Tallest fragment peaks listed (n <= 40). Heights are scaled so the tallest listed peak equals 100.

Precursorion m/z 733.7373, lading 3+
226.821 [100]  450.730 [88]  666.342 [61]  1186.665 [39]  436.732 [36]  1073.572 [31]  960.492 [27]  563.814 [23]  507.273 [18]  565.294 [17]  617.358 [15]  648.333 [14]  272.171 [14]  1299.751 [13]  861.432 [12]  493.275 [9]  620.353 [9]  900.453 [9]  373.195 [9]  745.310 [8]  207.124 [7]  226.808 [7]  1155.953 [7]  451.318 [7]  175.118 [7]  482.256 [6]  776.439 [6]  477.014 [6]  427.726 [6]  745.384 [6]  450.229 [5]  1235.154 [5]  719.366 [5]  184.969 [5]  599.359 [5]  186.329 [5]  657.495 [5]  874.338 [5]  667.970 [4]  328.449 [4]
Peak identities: 175.118 y1 +R; 617.358 y5; 861.432 y7 +ED; 960.492 y8 +V; 1073.572 y9 +I; 1186.665 y10 +L; 1299.751 y11 +I; 565.294 b2 +[TMTpro]-MQ[Deamidated]; 666.342 b3 +T; 900.453 b5 +PH; 450.730 b5++; 507.273 b6++ +I; 563.814 b7++ +L; 620.353 b8++ +I; 648.333 b3-H2O; 745.384 b4-H2O
Proposed sequence: [TMTpro]-MQ[Deamidated]TPHILIVEDELVTR
Assignment confidence: very likely
Alternatives: none close
Modified residues: a TMTpro tag on the N-terminus and deamidation on Q2
Molecular formula: C91[13C]7H164N22[15N]2O30S
Theoretical neutral mass: 2198.1941 Da
Precursor mass error: -1.9 ppm
Bond coverage: 9 of 15
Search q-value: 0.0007
Measured neutral mass: 2198.190 Da

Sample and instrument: Protein cleavage by trypsin. Instrument = Orbitrap Fusion Lumos.